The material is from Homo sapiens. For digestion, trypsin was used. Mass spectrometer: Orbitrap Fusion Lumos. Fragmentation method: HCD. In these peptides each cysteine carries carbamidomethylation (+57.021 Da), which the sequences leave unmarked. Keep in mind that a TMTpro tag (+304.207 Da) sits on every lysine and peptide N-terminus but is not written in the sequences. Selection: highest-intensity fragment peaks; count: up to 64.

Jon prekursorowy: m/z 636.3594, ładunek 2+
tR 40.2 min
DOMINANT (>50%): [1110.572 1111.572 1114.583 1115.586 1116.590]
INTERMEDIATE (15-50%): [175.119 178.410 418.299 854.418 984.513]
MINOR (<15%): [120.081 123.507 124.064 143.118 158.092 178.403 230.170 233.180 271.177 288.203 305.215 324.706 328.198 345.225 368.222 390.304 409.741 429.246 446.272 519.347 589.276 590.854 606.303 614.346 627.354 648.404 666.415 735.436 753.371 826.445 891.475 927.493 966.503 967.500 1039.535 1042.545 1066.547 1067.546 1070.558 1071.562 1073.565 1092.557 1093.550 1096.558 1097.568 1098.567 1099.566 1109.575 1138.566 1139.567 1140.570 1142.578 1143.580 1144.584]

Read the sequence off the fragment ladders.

The precursor ion at m/z 636.3594 carries charge 2+, so its neutral mass is 1270.704 Da.

Start at 19.018 (water plus a proton) and follow the y series from the C-terminus:
y1 175.119: +156.101 = R
y2 288.203: +113.084 = L/I
y3 345.225: +57.022 = G
y4 446.272: +101.047 = T
y5 606.303: +160.031 = C(+57.02)
y6 753.371: +147.068 = F
y7 854.418: +101.047 = T
The whole peptide (MH+) lies 417.29 above the last y ion, matching L/I with the terminal +304.21

Series: b; read from: N-terminus; start: a proton (1.007):
b1 418.299: +417.292 = L/I with the terminal +304.21
b2 519.347: +101.048 = T
b3 666.415: +147.068 = F
b4 826.445: +160.030 = C(+57.02)
b5 927.493: +101.048 = T
b6 984.513: +57.020 = G
Interval from the last b ion to the full peptide (MH+ less H2O): 269.19 = perhaps L/I + R (order unknown)

The match is ITFCTGIR (calculated mass 1270.703 Da). Note that the steps do not separate L from I.

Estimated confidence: 99%
Assignments: F immonium at 120.08, y1-17 at 158.09, y1 at 175.12, y2-17 at 271.18, y2 at 288.20, whole tag at 305.22, y3-17 at 328.20, y3 at 345.23, a1 at 390.30, b1 at 418.30, y4-17 at 429.25, y4 at 446.27, b2 at 519.35, y5-17 at 589.28, y5 at 606.30, prec-18^2 at 627.35, b3-18 at 648.40, b3 at 666.42, y6 at 753.37, b4 at 826.45, y7 at 854.42, b5 at 927.49, b6-18 at 966.50, b6 at 984.51